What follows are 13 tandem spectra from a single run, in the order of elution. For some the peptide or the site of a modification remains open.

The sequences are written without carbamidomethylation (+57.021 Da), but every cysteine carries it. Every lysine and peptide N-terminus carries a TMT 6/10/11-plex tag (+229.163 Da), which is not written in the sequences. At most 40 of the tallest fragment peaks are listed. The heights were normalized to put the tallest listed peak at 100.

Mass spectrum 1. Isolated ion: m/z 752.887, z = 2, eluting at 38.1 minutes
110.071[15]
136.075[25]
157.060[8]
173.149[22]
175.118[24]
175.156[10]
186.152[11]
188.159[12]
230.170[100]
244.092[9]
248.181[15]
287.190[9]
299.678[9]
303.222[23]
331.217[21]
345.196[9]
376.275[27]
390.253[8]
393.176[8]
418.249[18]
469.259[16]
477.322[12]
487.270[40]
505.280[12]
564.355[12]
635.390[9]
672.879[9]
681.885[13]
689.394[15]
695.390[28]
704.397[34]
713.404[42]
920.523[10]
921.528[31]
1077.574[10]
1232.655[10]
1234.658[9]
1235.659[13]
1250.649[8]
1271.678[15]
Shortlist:
- TSS(ph)PSTASTK - highly likely
- TSSPS(ph)TASTK - less likely
These differ only in where the modification sits.
Chemical formula: C54[13C]8H108N13[15N]2O25P
Share of listed intensity explained: 38%
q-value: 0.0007
Taxon: Homo sapiens
Precursor neutral mass: 1503.759 Da
Peak annotations for the leading candidate:
* 230.170 = intact tag
* 303.222 = a1
* 331.217 = b1
* 376.275 = y1
* 390.253 = a2
* 418.249 = b2
* 477.322 = y2
* 487.270 = b3-H3PO4
* 564.355 = y3
* 635.390 = y4
* 920.523 = y7

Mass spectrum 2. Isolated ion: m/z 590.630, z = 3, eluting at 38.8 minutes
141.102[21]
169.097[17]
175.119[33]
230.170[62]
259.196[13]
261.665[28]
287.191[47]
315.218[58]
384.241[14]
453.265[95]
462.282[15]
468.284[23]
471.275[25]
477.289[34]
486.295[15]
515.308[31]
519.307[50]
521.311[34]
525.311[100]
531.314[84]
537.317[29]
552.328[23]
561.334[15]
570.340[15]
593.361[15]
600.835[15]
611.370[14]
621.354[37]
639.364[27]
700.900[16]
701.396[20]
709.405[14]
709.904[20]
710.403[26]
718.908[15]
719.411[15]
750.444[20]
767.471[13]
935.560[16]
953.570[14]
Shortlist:
- GPS(ph)PAPASS(ph)PKR - more likely than not
- GPS(ph)PAPAS(ph)SPKR - less likely
These differ only in where the modification sits.
Taxon: Homo sapiens
Precursor neutral mass: 1768.868 Da
Peak annotations for the leading candidate:
* 175.119 = y1
* 230.170 = intact tag
* 259.196 = a1
* 287.191 = b1
* 315.218 = y3^2
* 384.241 = b2
* 453.265 = b3-H3PO4
* 477.289 = y7-H3PO4^2
* 561.334 = y9-H3PO4^2
* 621.354 = b5-H3PO4
* 953.570 = y7-H3PO4

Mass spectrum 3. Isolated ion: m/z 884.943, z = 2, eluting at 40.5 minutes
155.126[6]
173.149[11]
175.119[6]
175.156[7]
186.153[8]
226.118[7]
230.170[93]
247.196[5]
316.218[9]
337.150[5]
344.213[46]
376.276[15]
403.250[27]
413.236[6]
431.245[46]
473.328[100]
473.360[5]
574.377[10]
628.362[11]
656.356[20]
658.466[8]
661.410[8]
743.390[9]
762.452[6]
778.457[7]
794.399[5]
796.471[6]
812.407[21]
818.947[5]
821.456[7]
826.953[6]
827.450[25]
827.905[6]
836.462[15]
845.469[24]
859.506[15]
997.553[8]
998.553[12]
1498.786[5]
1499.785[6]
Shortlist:
- NSPQSS(ph)PTSTPK - highly likely
Chemical formula: C66[13C]8H124N17[15N]2O28P
Share of listed intensity explained: 69%
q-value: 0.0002
Taxon: Homo sapiens
Precursor neutral mass: 1767.871 Da
Peak annotations:
* 226.118 = PQ internal
* 230.170 = intact tag
* 316.218 = a1
* 344.213 = b1
* 376.276 = y1
* 403.250 = a2
* 413.236 = b2-H2O
* 431.245 = b2
* 473.328 = y2
* 574.377 = y3
* 628.362 = a4
* 656.356 = b4
* 661.410 = y4
* 743.390 = b5
* 762.452 = y5
* 812.407 = b6-H3PO4
* 859.506 = y6

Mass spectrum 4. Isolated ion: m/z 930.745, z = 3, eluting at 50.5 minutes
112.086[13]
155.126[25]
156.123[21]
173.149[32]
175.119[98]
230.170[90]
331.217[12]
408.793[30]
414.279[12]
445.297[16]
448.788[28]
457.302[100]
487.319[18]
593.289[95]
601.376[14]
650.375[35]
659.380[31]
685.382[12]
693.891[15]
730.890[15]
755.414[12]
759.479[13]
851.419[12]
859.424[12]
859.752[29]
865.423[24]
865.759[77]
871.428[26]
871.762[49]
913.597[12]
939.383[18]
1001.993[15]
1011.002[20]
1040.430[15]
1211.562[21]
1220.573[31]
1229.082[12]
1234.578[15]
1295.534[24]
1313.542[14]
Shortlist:
- TRKS(ph)PSSDS(ph)WTCADTSTER - about even
- TRKS(ph)PSSDSWT(ph)CADTSTER - about even
These differ only in where the modification sits.
Precursor neutral mass: 2789.213 Da
Peak annotations for the leading candidate:
* 112.086 = immonium R-NH3
* 175.119 = y1
* 230.170 = intact tag
* 331.217 = b1
* 414.279 = b3-NH3^2
* 457.302 = b4-H3PO4^2
* 487.319 = b2
* 593.289 = y5
* 650.375 = b8-H3PO4^2
* 913.597 = b4-H3PO4
* 939.383 = y8
* 1040.430 = y9
* 1295.534 = y11-H3PO4

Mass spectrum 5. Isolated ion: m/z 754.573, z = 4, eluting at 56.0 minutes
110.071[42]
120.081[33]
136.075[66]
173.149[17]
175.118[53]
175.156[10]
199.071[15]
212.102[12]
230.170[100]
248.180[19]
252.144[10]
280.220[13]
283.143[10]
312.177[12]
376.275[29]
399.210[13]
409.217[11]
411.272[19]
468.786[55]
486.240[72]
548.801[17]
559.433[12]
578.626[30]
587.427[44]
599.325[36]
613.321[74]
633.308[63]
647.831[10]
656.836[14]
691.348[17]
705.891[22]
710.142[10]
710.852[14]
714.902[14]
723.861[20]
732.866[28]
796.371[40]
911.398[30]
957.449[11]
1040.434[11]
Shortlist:
- KPHDCESS(ph)TVS(ph)EEDYFSSHR - about even
- KPHDCESS(ph)T(ph)VSEEDYFSSHR - less likely
- KPHDCES(ph)STVS(ph)EEDYFSSHR - less likely
- KPHDCES(ph)ST(ph)VSEEDYFSSHR - less likely
These differ only in where the modification sits.
Taxon: Homo sapiens
Precursor neutral mass: 3014.263 Da
Peak annotations for the leading candidate:
* 110.071 = immonium H
* 120.081 = immonium F
* 136.075 = immonium Y
* 175.118 = y1
* 230.170 = intact tag
* 312.177 = y2
* 399.210 = y3
* 409.217 = b6^3
* 411.272 = b3^2
* 468.786 = b4^2
* 486.240 = y4
* 548.801 = b5^2
* 559.433 = a1
* 587.427 = b1
* 613.321 = b6^2
* 633.308 = y5
* 647.831 = b7-H2O^2
* 656.836 = b7^2
* 691.348 = b8-H3PO4^2
* 796.371 = y6
* 911.398 = y7
* 1040.434 = y8

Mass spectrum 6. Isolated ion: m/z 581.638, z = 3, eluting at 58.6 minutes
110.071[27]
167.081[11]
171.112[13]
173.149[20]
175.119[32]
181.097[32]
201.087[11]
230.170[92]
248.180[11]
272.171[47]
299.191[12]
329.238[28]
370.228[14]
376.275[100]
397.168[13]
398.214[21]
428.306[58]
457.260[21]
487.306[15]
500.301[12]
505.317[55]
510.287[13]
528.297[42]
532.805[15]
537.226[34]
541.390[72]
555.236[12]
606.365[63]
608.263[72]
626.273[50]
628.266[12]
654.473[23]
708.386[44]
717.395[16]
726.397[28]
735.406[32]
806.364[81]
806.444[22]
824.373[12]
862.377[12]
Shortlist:
- S(ph)ASAPTLAETEK - almost certain
Chemical formula: C66[13C]8H126N15[15N]2O28P
Share of listed intensity explained: 60%
Taxon: Homo sapiens
Precursor neutral mass: 1741.892 Da
Peak annotations:
* 201.087 = AE internal
* 230.170 = intact tag
* 370.228 = b2-H3PO4
* 376.275 = y1
* 397.168 = b1
* 457.260 = b3-H3PO4
* 487.306 = y2-H2O
* 505.317 = y2
* 528.297 = b4-H3PO4
* 537.226 = b3-H2O
* 555.236 = b3
* 606.365 = y3
* 608.263 = b4-H2O
* 626.273 = b4
* 717.395 = y4-H2O
* 726.397 = b6-H3PO4
* 735.406 = y4
* 806.364 = b6-H2O
* 806.444 = y5
* 824.373 = b6

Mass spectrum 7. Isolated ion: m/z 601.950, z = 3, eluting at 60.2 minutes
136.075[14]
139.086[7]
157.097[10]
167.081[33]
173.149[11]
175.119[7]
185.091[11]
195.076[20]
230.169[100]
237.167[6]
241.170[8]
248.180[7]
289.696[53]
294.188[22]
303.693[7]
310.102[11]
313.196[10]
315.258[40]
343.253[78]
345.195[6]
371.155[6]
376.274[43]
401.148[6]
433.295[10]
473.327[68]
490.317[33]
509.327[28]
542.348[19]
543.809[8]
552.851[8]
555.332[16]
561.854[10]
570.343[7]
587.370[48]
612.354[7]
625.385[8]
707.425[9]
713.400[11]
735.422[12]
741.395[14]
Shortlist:
- LPS(ph)PEPSM(ox)S(ph)PK - highly likely
Chemical formula: C67[13C]8H126N14[15N]2O28P2S
Share of listed intensity explained: 48%
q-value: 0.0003
Taxon: Homo sapiens
Precursor neutral mass: 1802.828 Da
Peak annotations:
* 230.169 = intact tag
* 237.167 = y2^2
* 315.258 = a1
* 343.253 = b1
* 345.195 = y4-H3PO4^2
* 376.274 = y1
* 473.327 = y2
* 509.327 = b3-H3PO4
* 542.348 = y3-H3PO4
* 735.422 = b5-H3PO4

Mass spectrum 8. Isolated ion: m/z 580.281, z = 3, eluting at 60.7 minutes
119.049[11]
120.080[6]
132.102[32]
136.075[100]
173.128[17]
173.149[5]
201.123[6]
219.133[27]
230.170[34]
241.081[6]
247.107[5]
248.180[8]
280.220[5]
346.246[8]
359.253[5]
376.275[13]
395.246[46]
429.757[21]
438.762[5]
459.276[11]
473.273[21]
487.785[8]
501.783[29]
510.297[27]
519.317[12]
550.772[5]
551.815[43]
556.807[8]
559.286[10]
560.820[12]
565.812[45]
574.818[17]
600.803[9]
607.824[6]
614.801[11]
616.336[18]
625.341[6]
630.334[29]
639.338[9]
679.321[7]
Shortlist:
- KSDS(ph)SGQEYSL - more likely than not
- KSDSS(ph)GQEYSL - less likely
These differ only in where the modification sits.
Taxon: Homo sapiens
Precursor neutral mass: 1737.821 Da
Peak annotations for the leading candidate:
* 132.102 = y1
* 136.075 = immonium Y
* 201.123 = y2-H2O
* 219.133 = y2
* 230.170 = intact tag
* 395.246 = b3^2
* 429.757 = b4-H3PO4^2
* 473.273 = b5-H3PO4^2
* 501.783 = b6-H3PO4^2
* 550.772 = b6^2
* 565.812 = b7-H3PO4^2
* 614.801 = b7^2
* 630.334 = b8-H3PO4^2
* 679.321 = b8^2

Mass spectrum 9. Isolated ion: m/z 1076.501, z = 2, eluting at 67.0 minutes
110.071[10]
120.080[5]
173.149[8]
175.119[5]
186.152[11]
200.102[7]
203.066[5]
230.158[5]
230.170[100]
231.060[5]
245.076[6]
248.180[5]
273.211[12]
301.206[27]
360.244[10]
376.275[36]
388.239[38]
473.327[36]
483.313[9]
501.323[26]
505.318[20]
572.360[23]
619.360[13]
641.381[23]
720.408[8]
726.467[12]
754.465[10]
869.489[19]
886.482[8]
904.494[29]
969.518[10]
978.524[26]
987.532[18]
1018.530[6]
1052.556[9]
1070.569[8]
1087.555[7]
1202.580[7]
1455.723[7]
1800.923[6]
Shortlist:
- ASLAS(ph)LDS(ph)NPSTNEK - highly likely
Chemical formula: C78[13C]8H146N20[15N]2O37P2
Share of listed intensity explained: 74%
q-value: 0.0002
Taxon: Homo sapiens
Precursor neutral mass: 2150.987 Da
Peak annotations:
* 230.170 = intact tag
* 273.211 = a1
* 301.206 = b1
* 360.244 = a2
* 376.275 = y1
* 388.239 = b2
* 473.327 = a3
* 483.313 = b3-H2O
* 501.323 = b3
* 505.318 = y2
* 572.360 = b4
* 619.360 = y3
* 641.381 = b5-H3PO4
* 720.408 = y4
* 754.465 = b6-H3PO4
* 869.489 = b7-H3PO4
* 886.482 = y6-H2O
* 904.494 = y6
* 1018.530 = y7
* 1087.555 = y8-H3PO4
* 1202.580 = y9-H3PO4

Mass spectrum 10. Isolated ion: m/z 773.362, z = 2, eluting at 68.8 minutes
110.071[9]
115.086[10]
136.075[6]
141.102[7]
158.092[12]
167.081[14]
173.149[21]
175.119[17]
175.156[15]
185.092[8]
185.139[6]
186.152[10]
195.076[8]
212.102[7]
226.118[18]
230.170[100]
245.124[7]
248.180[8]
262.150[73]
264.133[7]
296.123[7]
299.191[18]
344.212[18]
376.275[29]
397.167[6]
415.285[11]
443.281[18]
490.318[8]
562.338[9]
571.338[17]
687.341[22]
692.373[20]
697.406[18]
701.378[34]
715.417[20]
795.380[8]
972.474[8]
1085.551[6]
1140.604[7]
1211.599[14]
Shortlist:
- S(ph)LGLDINM(ox)DSR - highly likely
Chemical formula: C57[13C]4H106N16[15N]O25PS
Share of listed intensity explained: 41%
Taxon: Homo sapiens
Precursor neutral mass: 1544.709 Da
Peak annotations:
* 158.092 = y1-NH3
* 175.119 = y1
* 230.170 = intact tag
* 245.124 = y2-NH3
* 262.150 = y2
* 397.167 = b1
* 687.341 = y6-CH4SO
* 697.406 = b5-H3PO4
* 795.380 = b5
* 972.474 = y9-CH4SO

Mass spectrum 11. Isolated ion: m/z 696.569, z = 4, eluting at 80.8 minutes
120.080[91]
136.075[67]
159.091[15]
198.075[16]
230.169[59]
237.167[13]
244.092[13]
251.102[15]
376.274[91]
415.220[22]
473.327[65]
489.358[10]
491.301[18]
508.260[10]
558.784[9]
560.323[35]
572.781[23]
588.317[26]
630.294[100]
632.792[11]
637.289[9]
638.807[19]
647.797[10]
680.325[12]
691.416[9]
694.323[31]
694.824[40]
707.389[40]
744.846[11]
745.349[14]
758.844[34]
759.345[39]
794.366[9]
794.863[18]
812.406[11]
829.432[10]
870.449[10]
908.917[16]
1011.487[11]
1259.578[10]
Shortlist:
- GRAEGEWEDQEALDYFS(ph)DK - almost certain
Chemical formula: C113[13C]8H178N27[15N]2O44P
Share of listed intensity explained: 74%
Taxon: Homo sapiens
Precursor neutral mass: 2782.247 Da
Peak annotations:
* 120.080 = immonium F
* 136.075 = immonium Y
* 159.091 = immonium W
* 230.169 = intact tag
* 244.092 = DQ internal
* 376.274 = y1
* 415.220 = b6^2
* 491.301 = y2
* 508.260 = b7^2
* 560.323 = y3-H3PO4
* 572.781 = b8^2
* 630.294 = b9^2
* 694.323 = b10^2
* 694.824 = b10^2+i
* 707.389 = y4-H3PO4
* 758.844 = b11^2
* 759.345 = b11^2+i
* 794.366 = b12^2
* 794.863 = b12^2+i
* 812.406 = b6-NH3
* 829.432 = b6
* 870.449 = y5-H3PO4
* 1259.578 = b9

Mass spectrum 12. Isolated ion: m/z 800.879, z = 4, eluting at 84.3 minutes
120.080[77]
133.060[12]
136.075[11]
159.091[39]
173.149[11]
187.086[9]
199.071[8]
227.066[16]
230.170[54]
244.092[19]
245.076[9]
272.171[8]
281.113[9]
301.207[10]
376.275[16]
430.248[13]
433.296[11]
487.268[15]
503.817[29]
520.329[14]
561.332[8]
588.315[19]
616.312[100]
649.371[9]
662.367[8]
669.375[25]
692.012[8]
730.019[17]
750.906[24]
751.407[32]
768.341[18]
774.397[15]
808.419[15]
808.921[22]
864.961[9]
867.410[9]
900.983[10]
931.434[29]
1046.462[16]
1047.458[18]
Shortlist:
- AEGEWEDQEALDYFS(ph)DKESGK - almost certain
Chemical formula: C129[13C]12H210N28[15N]3O51P
Share of listed intensity explained: 82%
Taxon: Homo sapiens
Precursor neutral mass: 3199.487 Da
Peak annotations:
* 120.080 = immonium F
* 136.075 = immonium Y
* 159.091 = immonium W
* 227.066 = ED-H2O internal
* 230.170 = intact tag
* 244.092 = DQ internal
* 245.076 = ED internal
* 301.207 = b1
* 376.275 = y1
* 430.248 = b2
* 433.296 = y2
* 487.268 = b3
* 503.817 = y5^2
* 520.329 = y3
* 561.332 = y6^2
* 588.315 = a4
* 616.312 = b4
* 649.371 = y4
* 669.375 = y8-H3PO4^2
* 750.906 = y9-H3PO4^2
* 751.407 = y9-H3PO4^2+i
* 808.419 = y10-H3PO4^2
* 808.921 = y10-H3PO4^2+i
* 864.961 = y11-H3PO4^2
* 931.434 = b6
* 1046.462 = b7
* 1047.458 = b7+i

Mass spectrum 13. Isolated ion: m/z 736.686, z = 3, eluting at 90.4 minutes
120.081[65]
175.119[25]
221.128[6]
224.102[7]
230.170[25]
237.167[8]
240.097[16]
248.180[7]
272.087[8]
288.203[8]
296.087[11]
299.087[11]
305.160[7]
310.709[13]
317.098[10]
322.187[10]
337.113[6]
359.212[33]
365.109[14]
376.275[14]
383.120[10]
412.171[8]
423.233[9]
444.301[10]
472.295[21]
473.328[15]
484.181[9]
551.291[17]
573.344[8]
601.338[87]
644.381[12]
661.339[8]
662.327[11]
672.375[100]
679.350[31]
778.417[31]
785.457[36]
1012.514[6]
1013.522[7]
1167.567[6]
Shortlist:
- EIEAIES(ph)DSFVQQTFR - highly likely
- EIEAIESDS(ph)FVQQTFR - less likely
These differ only in where the modification sits.
Chemical formula: C91[13C]4H148N22[15N]O35P
Share of listed intensity explained: 75%
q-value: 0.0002
Taxon: Homo sapiens
Precursor neutral mass: 2207.036 Da
Peak annotations for the leading candidate:
* 120.081 = immonium F
* 175.119 = y1
* 230.170 = intact tag
* 305.160 = y2-NH3
* 322.187 = y2
* 359.212 = b1
* 423.233 = y3
* 444.301 = a2
* 472.295 = b2
* 551.291 = y4
* 573.344 = a3
* 601.338 = b3
* 644.381 = a4
* 661.339 = y5-H2O
* 662.327 = y5-NH3
* 672.375 = b4
* 679.350 = y5
* 778.417 = y6
* 785.457 = b5
* 1012.514 = y8
* 1013.522 = y8+i

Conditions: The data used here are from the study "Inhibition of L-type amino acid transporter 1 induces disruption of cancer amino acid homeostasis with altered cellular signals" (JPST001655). The material is from Homo sapiens. Conditions of this sample: material: biliary tract cancer cells; strain: KKU-100; time: 15 min; extract: Fe(III)-IMAC phosphopeptide enrichment. Peptides were produced with trypsin as the protease. Acquired on Q Exactive.